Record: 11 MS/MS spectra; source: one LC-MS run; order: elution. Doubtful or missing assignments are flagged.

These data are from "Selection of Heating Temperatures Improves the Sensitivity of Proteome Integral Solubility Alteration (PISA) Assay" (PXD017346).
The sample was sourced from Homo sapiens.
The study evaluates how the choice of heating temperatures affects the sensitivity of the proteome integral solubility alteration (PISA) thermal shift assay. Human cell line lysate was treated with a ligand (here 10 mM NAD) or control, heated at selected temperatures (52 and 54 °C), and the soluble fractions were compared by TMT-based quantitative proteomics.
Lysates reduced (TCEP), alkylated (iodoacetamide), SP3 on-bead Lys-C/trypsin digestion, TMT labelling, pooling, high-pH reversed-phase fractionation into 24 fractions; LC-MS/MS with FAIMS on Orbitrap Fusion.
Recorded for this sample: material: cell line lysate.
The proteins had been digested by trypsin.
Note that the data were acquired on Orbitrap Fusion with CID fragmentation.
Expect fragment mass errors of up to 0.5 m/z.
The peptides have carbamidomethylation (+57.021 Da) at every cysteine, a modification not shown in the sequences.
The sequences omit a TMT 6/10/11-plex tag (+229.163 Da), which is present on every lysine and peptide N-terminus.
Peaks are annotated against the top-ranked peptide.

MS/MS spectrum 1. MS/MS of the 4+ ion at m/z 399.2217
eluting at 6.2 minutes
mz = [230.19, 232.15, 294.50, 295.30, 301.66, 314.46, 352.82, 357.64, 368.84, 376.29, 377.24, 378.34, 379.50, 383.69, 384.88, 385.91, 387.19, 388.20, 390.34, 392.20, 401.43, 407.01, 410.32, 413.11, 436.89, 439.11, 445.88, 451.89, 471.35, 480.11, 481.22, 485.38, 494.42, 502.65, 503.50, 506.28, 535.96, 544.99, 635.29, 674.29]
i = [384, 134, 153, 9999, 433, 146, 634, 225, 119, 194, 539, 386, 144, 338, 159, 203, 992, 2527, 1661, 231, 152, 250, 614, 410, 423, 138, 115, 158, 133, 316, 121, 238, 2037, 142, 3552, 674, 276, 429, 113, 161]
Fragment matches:
| m/z | ion |
|---|---|
| 295.30 | y3^2 |
| 352.82 | y4^2 |
| 388.20 | y5^2 |
| 544.99 | y8^2 |
| 377.24 | b1 |
| 506.28 | b2 |
| 410.32 | b5^2 |
| 503.50 | b7^2 |
| 494.42 | b7-H2O^2 |
Assignment: FEETT(-h2o)ADGRK
Confidence: 55%
Also possible: FEET(-h2o)TADGRK (confidence 30%)
Protein's organism: Homo sapiens

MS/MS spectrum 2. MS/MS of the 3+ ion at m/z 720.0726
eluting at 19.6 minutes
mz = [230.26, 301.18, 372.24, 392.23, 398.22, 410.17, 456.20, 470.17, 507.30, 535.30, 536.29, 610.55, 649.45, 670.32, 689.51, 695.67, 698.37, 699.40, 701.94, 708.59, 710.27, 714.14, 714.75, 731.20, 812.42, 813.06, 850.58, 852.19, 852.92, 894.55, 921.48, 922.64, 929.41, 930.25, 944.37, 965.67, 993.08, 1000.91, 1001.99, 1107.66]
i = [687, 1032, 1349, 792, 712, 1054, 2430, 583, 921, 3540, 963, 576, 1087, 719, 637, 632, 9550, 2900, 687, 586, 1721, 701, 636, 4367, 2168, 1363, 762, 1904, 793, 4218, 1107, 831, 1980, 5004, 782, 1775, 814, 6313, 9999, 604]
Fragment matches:
| m/z | ion |
|---|---|
| 456.20 | y4 |
| 731.20 | y13^2 |
| 812.42 | y14^2 |
| 929.41 | y16^2 |
| 301.18 | b1 |
| 372.24 | b2 |
| 535.30 | b3 |
| 698.37 | b4 |
| 398.22 | b5^2 |
| 1107.66 | b8 |
| 710.27 | b11^2 |
| 852.19 | b13^2 |
| 850.58 | y7-NH3 |
| 507.30 | a3 |
| 670.32 | a4 |
| 714.14 | prec-H2O^3 |
| 536.29 | b3 M+1 |
| 699.40 | b4 M+1 |
Assignment: AAYYPPSQIAQLR(me)PSPR
Confidence: 85%
Also possible: other (confidence 15%)
PTMs: methylation on R13
Chemical formula: C96[13C]4H157N26[15N]O26
Calculated mass: 2157.1898 Da
Backbone bonds with an ion: 8 of 16
Protein's organism: Homo sapiens

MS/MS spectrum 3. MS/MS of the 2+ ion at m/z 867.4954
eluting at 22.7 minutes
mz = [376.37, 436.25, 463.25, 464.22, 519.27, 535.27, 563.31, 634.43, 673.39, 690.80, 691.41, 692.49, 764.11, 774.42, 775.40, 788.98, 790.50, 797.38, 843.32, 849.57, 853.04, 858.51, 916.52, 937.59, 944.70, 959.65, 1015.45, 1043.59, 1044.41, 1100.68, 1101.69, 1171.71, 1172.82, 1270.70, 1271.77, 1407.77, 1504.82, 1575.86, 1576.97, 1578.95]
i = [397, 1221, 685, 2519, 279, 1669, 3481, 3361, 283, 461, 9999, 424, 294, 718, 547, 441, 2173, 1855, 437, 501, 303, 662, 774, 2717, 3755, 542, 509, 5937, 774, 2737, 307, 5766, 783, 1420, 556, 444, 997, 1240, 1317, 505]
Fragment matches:
| m/z | ion |
|---|---|
| 376.37 | y1 |
| 463.25 | y2 |
| 691.41 | y4 |
| 790.50 | y5 |
| 937.59 | y6 |
| 1100.68 | y7 |
| 1171.71 | y8 |
| 1270.70 | y9 |
| 1407.77 | y10 |
| 464.22 | b2 |
| 563.31 | b3 |
| 634.43 | b4 |
| 797.38 | b5 |
| 944.70 | b6 |
| 1043.59 | b7 |
| 673.39 | y4-H2O |
| 436.25 | a2 |
| 535.27 | a3 |
| 916.52 | a6 |
| 858.51 | prec-H2O^2 |
| 692.49 | y4 M+1 |
| 1044.41 | b7 M+1 |
| 1101.69 | y7 M+1 |
| 1172.82 | y8 M+1 |
Assignment: PHVAYFVPMSK
Confidence: 99%
Also possible: -
PTMs: only the fixed ones
Chemical formula: C77[13C]8H130N16[15N]2O18S
Calculated mass: 1732.9740 Da
Backbone bonds with an ion: 9 of 10
Protein's organism: Homo sapiens

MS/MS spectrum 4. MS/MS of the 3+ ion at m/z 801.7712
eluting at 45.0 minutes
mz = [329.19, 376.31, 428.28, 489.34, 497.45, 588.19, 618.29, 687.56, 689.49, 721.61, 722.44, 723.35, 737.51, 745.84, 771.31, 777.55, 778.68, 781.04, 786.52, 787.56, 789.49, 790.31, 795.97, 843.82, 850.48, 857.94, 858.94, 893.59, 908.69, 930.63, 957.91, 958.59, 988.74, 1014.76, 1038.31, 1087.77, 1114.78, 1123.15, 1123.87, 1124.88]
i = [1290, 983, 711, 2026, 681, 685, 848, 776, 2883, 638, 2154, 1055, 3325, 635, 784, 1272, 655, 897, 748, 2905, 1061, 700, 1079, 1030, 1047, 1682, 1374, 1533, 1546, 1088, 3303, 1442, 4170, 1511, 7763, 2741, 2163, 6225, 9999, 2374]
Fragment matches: no ion series assigned
Assignment: unidentified

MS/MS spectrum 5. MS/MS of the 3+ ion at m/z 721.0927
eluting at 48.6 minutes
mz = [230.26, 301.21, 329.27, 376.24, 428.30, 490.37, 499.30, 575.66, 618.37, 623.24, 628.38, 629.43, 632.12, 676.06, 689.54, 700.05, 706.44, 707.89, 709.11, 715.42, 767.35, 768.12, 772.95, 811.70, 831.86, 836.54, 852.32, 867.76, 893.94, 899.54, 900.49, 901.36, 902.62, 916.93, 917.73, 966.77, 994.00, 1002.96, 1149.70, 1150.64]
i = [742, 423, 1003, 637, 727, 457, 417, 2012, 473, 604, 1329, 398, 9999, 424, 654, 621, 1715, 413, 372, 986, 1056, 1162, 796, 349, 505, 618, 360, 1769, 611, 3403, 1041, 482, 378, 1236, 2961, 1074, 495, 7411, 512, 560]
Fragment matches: no ion series assigned
Assignment: unidentified

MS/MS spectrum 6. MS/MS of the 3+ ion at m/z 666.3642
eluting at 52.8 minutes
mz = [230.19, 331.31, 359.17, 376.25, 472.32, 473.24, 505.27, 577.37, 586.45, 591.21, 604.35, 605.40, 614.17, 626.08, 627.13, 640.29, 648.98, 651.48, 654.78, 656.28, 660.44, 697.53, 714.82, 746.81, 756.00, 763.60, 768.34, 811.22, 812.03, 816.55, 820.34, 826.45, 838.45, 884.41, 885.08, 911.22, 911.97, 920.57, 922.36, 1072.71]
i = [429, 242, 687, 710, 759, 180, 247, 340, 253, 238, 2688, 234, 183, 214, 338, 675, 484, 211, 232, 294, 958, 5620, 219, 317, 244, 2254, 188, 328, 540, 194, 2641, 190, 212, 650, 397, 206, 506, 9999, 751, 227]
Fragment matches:
| m/z | ion |
|---|---|
| 376.25 | y1 |
| 505.27 | y2 |
| 604.35 | y3 |
| 838.45 | y5 |
| 714.82 | y10^2 |
| 763.60 | y11^2 |
| 472.32 | b2 |
| 640.29 | b4 |
| 826.45 | b5 |
| 697.53 | b10^2 |
| 746.81 | b11^2 |
| 577.37 | y8-H2O^2 |
| 820.34 | y12^2 or y5-H2O |
| 660.44 | prec-H2O^3 |
| 473.24 | b2 M+1 |
| 605.40 | y3 M+1 |
Assignment: ELPAWVSFPDVEK with a sodium ion in place of a proton (+21.982 Da); the site is not settled
Confidence: 90%
Also possible: -
Protein's organism: Homo sapiens

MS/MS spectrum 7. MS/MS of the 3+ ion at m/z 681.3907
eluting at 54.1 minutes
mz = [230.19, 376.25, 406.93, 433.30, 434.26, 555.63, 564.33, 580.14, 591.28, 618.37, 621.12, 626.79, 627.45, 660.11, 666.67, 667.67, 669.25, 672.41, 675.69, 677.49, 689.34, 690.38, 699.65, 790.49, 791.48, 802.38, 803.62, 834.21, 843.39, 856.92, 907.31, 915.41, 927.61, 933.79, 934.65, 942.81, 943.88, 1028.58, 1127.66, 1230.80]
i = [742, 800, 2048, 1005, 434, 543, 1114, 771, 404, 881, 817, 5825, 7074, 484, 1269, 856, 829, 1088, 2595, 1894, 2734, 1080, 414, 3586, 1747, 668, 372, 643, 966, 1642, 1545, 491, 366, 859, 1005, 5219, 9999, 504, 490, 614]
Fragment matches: no ion series assigned
Assignment: no peptide assigned

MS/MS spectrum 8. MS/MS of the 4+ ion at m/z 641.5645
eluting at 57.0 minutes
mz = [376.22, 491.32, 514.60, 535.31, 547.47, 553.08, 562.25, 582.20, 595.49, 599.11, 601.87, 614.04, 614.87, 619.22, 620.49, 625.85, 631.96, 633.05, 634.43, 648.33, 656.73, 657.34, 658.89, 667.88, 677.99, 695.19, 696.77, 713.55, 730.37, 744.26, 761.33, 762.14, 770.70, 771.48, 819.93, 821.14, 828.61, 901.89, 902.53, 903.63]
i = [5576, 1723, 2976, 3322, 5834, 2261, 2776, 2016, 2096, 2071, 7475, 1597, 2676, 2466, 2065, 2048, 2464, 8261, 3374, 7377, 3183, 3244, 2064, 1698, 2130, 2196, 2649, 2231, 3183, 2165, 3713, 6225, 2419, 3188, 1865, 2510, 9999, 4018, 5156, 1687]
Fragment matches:
| m/z | ion |
|---|---|
| 376.22 | y1 |
| 491.32 | y2 |
| 562.25 | y3 |
| 656.73 | y9^2 |
| 713.55 | y10^2 |
| 770.70 | y11^2 |
| 828.61 | y12^2 |
| 901.89 | y13^2 |
| 601.87 | y13^3 |
| 535.31 | b3 |
| 648.33 | b4 |
| 761.33 | b5 |
Assignment: SFALLFDDIDHNMCAADK with a sodium ion in place of a proton (+21.982 Da); the site is not settled
Confidence: 90%
Also possible: -
Protein's organism: Homo sapiens

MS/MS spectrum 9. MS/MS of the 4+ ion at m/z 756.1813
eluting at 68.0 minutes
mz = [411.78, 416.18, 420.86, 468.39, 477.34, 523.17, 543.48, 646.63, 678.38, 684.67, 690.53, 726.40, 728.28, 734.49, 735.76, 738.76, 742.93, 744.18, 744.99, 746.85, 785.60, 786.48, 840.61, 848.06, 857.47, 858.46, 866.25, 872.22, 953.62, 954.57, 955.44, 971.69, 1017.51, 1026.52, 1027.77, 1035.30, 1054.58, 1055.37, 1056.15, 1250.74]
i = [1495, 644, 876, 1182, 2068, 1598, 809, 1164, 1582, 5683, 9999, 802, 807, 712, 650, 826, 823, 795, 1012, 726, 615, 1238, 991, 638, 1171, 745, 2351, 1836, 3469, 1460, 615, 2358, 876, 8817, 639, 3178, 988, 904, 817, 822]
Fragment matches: no ion series assigned
Assignment: unassigned

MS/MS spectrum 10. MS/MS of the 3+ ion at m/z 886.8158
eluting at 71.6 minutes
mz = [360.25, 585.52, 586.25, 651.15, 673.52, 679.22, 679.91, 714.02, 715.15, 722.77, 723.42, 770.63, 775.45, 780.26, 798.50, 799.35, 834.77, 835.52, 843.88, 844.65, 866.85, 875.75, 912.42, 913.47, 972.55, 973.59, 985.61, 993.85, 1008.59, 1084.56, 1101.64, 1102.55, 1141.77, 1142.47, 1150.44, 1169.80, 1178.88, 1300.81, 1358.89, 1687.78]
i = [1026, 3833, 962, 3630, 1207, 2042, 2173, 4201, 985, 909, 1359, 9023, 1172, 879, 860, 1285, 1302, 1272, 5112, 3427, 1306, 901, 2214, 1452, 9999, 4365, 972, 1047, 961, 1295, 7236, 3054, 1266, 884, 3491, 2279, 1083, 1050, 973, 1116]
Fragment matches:
| m/z | ion |
|---|---|
| 360.25 | y3 |
| 586.25 | y5 |
| 673.52 | y6 |
| 875.75 | y8 |
| 972.55 | y9 |
| 1101.64 | y10 |
| 1358.89 | y13 |
| 799.35 | b6 |
| 912.42 | b7 |
| 1169.80 | b10 |
| 585.52 | b10^2 |
| 1300.81 | b11 |
| 722.77 | b13^2 |
| 843.88 | b15^2 |
| 993.85 | b18^2 |
| 1150.44 | b21^2 |
| 1178.88 | b22^2 |
| 714.02 | b13-H2O^2 |
| 770.63 | b14-H2O^2 |
| 651.15 | y12^2 or b11^2 |
| 1084.56 | y10-NH3 or b20-H2O^2 |
| 913.47 | b7 M+1 |
| 973.59 | y9 M+1 |
| 1102.55 | y10 M+1 |
Assignment: PASSNLLSGLMGSLEPTTSLLGQR
Confidence: 90%
Also possible: -
PTMs: only the fixed ones
Chemical formula: C111[13C]4H197N30[15N]O38S
Calculated mass: 2657.4261 Da
Backbone bonds with an ion: 12 of 23
Protein's organism: Homo sapiens

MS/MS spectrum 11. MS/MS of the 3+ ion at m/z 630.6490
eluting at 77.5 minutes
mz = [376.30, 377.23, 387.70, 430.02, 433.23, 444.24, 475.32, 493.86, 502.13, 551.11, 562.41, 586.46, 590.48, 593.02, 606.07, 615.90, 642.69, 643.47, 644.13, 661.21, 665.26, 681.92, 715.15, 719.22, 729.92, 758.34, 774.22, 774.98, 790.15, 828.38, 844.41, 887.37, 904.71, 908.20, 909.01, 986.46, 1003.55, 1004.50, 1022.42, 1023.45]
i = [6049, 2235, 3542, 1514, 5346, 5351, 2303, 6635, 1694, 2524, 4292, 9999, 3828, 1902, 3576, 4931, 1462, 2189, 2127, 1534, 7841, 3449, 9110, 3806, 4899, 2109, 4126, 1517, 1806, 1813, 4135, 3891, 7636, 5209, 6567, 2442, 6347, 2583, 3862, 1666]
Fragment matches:
| m/z | ion |
|---|---|
| 475.32 | y4 |
| 606.07 | y5 |
| 719.22 | y6 |
| 790.15 | y7 |
| 1003.55 | y9 |
| 774.22 | b5 |
| 887.37 | b6 |
| 986.46 | b7 |
| 493.86 | b7^2 |
| 551.11 | b8^2 |
| 586.46 | b9^2 |
| 642.69 | b10^2 |
| 1004.50 | y9 M+1 |
Assignment: NNSNDIVNAIMELT(-h2o)M
Confidence: 65%
Also possible: NNSNDIVNAIME(-h2o)LTM (confidence 20%); other (confidence 15%)
Protein's organism: Homo sapiens